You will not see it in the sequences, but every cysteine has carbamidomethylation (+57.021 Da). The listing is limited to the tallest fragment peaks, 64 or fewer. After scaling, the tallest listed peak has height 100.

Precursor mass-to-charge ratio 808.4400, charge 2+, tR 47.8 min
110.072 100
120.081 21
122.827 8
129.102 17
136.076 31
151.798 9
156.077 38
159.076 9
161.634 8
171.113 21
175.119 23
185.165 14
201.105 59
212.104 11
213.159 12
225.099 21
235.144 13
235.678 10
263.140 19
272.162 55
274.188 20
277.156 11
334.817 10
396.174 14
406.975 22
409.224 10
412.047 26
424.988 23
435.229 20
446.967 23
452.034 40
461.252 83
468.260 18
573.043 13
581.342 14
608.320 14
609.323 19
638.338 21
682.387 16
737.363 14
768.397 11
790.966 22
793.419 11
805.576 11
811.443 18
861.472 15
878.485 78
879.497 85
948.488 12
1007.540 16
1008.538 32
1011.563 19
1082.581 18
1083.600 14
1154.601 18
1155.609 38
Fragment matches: 156.077 is y1, 468.260 is y4, 581.342 is y5, 682.387 is y6, 811.443 is y7, 1011.563 is y9, 1082.581 is y10, 159.076 is b2, 272.162 is b3, 435.229 is b4, 793.419 is y7-18, 110.072 is imm. H, 136.076 is imm. Y
Best match: SAIYVATVETLAQLH, confident, 99%
Modifications: none
Chemical formula: C73H118N18O23
Theoretical neutral mass: 1614.8617 Da
Bond coverage: 10 of 14
Species: Homo sapiens
Precursor neutral mass: 1614.865 Da
Termini: one end was not made by the enzyme
Order not shown by the fragments: S1-A2, T7-V8, A12-L14

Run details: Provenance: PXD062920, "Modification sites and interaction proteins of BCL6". Origin (species): Homo sapiens. BCL6 immunoprecipitation, gel band excision, in-gel trypsin digestion; LC-MS/MS on Orbitrap Fusion Lumos. Recorded for this sample: material: BCL6 immunocomplex gel band; extract: BCL6 immunoprecipitation, in-gel trypsin digest; treatment: bait: BCL6. Digestion of the proteins employed trypsin. Spectra were acquired by HCD fragmentation; the instrument was Orbitrap Fusion Lumos.